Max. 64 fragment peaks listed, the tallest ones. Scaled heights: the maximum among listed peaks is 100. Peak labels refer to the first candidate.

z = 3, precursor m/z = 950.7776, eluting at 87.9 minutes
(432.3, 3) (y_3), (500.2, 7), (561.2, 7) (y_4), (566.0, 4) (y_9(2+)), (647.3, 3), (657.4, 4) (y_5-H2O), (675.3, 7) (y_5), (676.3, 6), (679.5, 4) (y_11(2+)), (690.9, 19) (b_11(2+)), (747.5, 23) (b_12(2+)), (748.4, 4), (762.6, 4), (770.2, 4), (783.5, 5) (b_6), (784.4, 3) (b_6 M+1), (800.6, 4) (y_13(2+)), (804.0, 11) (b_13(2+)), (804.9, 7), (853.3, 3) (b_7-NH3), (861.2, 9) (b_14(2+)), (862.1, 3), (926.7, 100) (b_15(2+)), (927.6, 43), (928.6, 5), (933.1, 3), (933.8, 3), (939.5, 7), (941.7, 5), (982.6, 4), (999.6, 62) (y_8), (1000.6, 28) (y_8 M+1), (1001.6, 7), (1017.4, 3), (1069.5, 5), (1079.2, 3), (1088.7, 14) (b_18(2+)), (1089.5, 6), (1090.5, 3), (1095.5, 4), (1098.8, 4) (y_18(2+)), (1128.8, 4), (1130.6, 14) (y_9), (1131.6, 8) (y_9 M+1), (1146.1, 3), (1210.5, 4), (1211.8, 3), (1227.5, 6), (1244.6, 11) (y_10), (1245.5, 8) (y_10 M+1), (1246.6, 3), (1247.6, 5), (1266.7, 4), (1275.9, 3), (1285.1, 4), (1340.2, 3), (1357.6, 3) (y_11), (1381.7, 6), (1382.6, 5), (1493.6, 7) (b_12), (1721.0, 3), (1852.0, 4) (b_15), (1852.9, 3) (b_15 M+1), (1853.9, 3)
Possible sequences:
  FNKDQQSAFYEILNMPNLNEEQR with a sodium ion in place of a proton (+21.982 Da); the site is not settled, probability 90%
Source protein: Immunoglobulin G-binding protein A (spa, P38507) | Location: 100-122 | Protein's organism: Staphylococcus aureus

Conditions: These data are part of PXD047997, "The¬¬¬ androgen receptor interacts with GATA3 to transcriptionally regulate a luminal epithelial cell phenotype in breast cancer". Organism(s): Homo sapiens. Recorded for this sample: material: breast cancer cell line chromatin; extract: chromatin immunoprecipitation (RIME). The proteins were cleaved with trypsin. The fragmentation method was CID, and the measurements were made on LTQ Orbitrap Velos. Expect fragment mass errors of up to 0.5 m/z.